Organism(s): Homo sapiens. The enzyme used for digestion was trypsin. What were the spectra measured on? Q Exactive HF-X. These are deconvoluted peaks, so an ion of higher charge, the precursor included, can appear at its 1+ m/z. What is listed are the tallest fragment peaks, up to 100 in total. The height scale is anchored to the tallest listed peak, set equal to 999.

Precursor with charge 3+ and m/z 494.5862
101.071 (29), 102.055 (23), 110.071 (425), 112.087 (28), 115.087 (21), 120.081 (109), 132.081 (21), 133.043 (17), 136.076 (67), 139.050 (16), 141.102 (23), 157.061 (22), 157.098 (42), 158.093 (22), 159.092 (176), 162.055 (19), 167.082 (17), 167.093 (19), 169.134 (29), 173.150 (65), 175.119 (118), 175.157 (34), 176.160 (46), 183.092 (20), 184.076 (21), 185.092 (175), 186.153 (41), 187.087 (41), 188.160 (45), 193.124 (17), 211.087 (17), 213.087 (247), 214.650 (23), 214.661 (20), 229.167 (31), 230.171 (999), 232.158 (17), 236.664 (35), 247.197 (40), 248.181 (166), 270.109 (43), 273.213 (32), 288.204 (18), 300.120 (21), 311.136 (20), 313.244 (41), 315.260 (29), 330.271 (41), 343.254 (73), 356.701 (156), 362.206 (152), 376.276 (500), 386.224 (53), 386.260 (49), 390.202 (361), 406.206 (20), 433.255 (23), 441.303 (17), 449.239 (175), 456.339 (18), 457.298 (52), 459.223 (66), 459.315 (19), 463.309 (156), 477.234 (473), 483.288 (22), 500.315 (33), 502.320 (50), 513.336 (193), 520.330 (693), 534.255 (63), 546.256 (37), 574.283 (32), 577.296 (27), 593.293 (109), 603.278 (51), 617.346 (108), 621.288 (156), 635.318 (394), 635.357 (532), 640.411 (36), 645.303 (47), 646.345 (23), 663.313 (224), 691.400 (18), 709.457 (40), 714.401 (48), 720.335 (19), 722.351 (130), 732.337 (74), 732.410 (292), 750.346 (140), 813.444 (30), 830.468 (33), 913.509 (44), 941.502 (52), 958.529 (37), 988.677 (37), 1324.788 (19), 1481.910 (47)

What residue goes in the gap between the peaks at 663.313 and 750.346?
Measured gap 87.033 versus residue mass 87.032: a match to serine (S).

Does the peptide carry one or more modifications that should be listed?
Yes. Mods: a TMT 6/10/11-plex tag on the N-terminus, carbamidomethylation on C1 and a TMT 6/10/11-plex tag on K9.

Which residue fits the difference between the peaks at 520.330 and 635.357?
The difference is 115.027, which corresponds to aspartate (D), residue mass 115.027.

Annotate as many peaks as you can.
| m/z | ion |
|---|---|
| 376.28 | y1 |
| 463.31 | y2 |
| 232.16 | y2^2+ |
| 520.33 | y3 |
| 635.36 | y4 |
| 732.41 | y5 |
| 390.20 | b1 |
| 477.23 | b2 |
| 663.31 | b3 |
| 750.35 | b4 |
| 502.32 | y3-H2O |
| 617.35 | y4-H2O |
| 714.40 | y5-H2O |
| 459.22 | b2-H2O |
| 645.30 | b3-H2O |
| 732.34 | b4-H2O |
| 362.21 | a1 |
| 449.24 | a2 |
| 635.32 | a3 |
| 722.35 | a4 |
| 157.10 | internal-SP-CO |
| 167.08 | internal-SP-H2O |
| 185.09 | internal-SP |
| 213.09 | internal-PD |
| 270.11 | internal-PDG |
| 300.12 | internal-SPD |
| 133.04 | imm C(cam) |
| 159.09 | imm W |
| 230.17 | tag ion |

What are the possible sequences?
(+229.16)-C(+57.02)SWSPDGSK(+229.16), 0.99